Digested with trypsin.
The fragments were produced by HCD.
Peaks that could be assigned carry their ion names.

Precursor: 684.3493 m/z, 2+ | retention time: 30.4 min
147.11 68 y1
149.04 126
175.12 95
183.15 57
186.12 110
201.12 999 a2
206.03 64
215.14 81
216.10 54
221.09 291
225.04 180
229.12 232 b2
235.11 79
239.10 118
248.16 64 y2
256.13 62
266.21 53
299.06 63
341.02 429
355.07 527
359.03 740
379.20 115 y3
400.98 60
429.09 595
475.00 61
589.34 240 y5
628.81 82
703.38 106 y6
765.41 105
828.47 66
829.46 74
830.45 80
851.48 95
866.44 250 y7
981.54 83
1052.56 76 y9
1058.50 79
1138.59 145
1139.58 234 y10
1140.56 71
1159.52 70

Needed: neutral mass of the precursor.
A neutral mass of 1366.684 Da follows from (m/z − 1.00728) × 2.

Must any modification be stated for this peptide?
Modifications to report: none.

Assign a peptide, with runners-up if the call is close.
DISSVYNPIMTK
Estimated probability: 99%